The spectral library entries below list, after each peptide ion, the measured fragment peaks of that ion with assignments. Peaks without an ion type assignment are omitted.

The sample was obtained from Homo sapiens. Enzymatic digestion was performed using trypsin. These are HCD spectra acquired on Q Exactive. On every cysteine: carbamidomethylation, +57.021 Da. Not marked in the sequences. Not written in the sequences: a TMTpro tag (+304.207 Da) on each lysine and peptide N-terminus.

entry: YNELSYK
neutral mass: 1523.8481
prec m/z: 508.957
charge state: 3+
Peak m/z|int|annotation
102.055|31.8|immonium E
136.076|90.3|immonium Y
173.129|2.1|internal-LS-CO
183.113|1.6|internal-LS-H2O
201.124|2.2|internal-LS
226.082|4.8|internal-NE-H2O
244.094|2.1|internal-NE
305.214|32.7|tag ion
307.695|2.6|y2 2+
434.295|1.8|y1-NH3
440.283|16.9|a1
451.320|95.4|y1
468.278|47.9|b1
554.325|15.1|a2
582.320|84.6|b2
614.383|28.8|y2
683.367|41.7|a3
693.352|2.2|b3-H2O
694.334|3.5|b3-NH3
701.415|34.3|y3
711.362|100.0|b3
796.447|4.0|a4
814.496|1.7|y4
824.444|4.7|b4
893.469|7.1|b5-H2O
911.478|2.1|b5
Match probability: 99%

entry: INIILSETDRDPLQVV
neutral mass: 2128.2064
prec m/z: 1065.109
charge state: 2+
Peak m/z|int|annotation
101.071|8.6|immonium Q
118.086|6.8|y1
183.149|10.2|internal-PL-CO
200.139|15.4|internal-NI-CO
211.144|8.7|internal-PL
228.134|18.3|internal-NI
272.135|13.5|internal-DR
305.214|57.5|tag ion
339.202|19.6|internal-PLQ
341.218|11.9|internal-NII
390.303|68.6|a1
418.298|100.0|b1
438.271|6.8|internal-PLQV
504.346|9.2|a2
532.341|91.6|b2
555.349|7.8|y5
617.430|35.1|a3
645.425|68.2|b3
758.509|54.7|b4
787.938|29.1|b11 2+
826.477|91.9|y7
871.592|22.5|b5
893.006|6.8|b13 2+
941.503|7.3|y8
957.036|15.8|b14 2+
1042.555|20.4|y9
1171.589|6.9|y10
1258.627|26.1|y11
1371.711|36.8|y12
1484.795|28.4|y13
1597.879|12.7|y14
1694.899|6.8|y15-NH3
1711.924|31.2|y15
Match probability: 99%

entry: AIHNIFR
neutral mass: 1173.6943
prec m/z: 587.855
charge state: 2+
Peak m/z|int|annotation
110.072|100.0|immonium H
112.087|6.7|immonium R-NH3
120.081|22.7|immonium F
158.092|10.4|y1-NH3
175.119|41.0|y1
305.161|5.2|y2-NH3
305.214|34.9|tag ion
322.188|7.2|y2
348.256|5.8|a1
365.193|13.3|internal-IHN
370.722|24.2|b4 2+
376.252|14.0|b1
489.336|21.1|b2
549.315|5.3|y4
626.393|4.8|b3
669.348|5.7|y5-NH3
686.373|6.4|y5
Match probability: 99%